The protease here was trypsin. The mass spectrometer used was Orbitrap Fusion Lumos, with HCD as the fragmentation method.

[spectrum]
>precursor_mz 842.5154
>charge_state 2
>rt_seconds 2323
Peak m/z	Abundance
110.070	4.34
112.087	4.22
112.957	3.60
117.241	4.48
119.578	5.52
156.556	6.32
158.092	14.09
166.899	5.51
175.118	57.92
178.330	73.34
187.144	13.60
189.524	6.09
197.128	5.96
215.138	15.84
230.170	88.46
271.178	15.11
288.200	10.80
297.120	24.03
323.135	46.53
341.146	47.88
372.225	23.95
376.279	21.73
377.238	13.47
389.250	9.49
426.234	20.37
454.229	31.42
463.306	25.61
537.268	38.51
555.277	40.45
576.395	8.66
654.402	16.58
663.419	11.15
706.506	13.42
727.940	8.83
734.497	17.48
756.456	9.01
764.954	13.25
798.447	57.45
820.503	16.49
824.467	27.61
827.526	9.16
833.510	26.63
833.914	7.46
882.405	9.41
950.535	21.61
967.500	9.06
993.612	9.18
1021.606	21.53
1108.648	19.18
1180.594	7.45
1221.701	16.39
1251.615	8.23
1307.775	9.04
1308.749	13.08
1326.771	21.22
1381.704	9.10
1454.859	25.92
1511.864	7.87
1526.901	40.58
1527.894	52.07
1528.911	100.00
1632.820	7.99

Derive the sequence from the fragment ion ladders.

Precursor record: m/z 842.5154 | charge 2+ | neutral mass 1683.016 Da.

y ions: C-terminus first, starting mass water plus a proton (19.018):
y1 376.279: +357.261 = K(+229.16)
y2 463.306: +87.027 = S
y3 576.395: +113.089 = L/I
y4 663.419: +87.024 = S
y 950.535: +287.116 = a mass that would fit T + W
y 1307.775: +357.240 = K(+229.16)
What is left from the last y ion to MH+: 376.25 = F with the terminal +229.16

From a start of one proton (1.007), the b ions read from the N-terminal end:
b1 377.238: +376.231 = F with the terminal +229.16
b2 734.497: +357.259 = K(+229.16)
b 1021.606: +287.109 = a mass that would fit T + W
b 1108.648: +87.042 = S
b 1308.749: +200.101 = a mass that would fit L/I + S, or T + V
Last b -> MH+ - H2O (whole peptide): 357.26 = K(+229.16)

What the steps support is [TMT6plex]-FK[TMT6plex][gap 287.109]SLSK[TMT6plex]; they leave the rest open. Leu and Ile weigh the same, so both are written L.

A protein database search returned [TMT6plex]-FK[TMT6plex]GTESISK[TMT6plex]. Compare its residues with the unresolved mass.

Gap 287.109 -> GTE (287.112)
The peptide's calculated mass is 1683.018 Da.

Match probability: 0.99
Annotation: 230.170 = intact tag, 376.279 = y1, 377.238 = b1, 463.306 = y2, 576.395 = y3, 654.402 = y8(2+), 663.419 = y4, 706.506 = a2, 734.497 = b2, 833.510 = precursor-H2O(2+), 950.535 = y7, 993.612 = a5, 1021.606 = b5, 1108.648 = b6, 1221.701 = b7, 1307.775 = y8, 1308.749 = b8